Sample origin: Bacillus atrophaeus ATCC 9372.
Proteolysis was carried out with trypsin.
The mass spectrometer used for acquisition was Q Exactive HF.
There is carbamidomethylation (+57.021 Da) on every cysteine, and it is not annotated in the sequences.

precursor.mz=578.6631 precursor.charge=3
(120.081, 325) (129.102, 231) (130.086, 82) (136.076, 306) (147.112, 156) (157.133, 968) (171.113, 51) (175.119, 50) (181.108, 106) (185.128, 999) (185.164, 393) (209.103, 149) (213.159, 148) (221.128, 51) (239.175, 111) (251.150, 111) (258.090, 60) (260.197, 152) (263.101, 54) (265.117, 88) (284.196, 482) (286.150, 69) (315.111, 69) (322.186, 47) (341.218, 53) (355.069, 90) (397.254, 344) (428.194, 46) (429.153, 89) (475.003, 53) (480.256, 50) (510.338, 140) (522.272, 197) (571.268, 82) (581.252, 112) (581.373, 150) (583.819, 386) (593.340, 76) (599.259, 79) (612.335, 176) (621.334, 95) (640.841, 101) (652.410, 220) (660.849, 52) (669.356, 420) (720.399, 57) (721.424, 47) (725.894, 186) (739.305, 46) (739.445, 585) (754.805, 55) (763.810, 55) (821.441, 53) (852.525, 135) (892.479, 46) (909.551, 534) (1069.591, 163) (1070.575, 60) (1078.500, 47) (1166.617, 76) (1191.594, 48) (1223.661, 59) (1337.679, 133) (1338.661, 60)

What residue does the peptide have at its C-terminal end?
Lysine [K].

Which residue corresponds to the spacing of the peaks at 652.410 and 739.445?
The residue mass of serine (S) is 87.032, which matches the gap of 87.035.

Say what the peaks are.
147.112 (y1); 260.197 (y2); 397.254 (y3); 510.338 (y4); 581.373 (y5); 652.410 (y6); 739.445 (y7); 852.525 (y8); 909.551 (y9); 1069.591 (y10); 1166.617 (y11); 583.819 (y11^2+); 1223.661 (y12); 612.335 (y12^2+); 640.841 (y13^2+); 1337.679 (y14); 669.356 (y14^2+); 725.894 (y15^2+); 185.128 (b2); 284.196 (b3); 129.102 (y1-H2O); 130.086 (y1-NH3); 721.424 (y7-H2O); 157.133 (a2); 171.113 (int(IG)); 185.164 (int(IV-CO)); 213.159 (int(IV)); 251.150 (int(IH)); 258.090 (int(PC)); 315.111 (int(GPC)); 322.186 (int(AIH)); 428.194 (int(PCGL))

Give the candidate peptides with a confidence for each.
{"AIVIGGGPCGLSAAIHLK": "99%"}

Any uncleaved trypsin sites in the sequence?
The peptide contains none.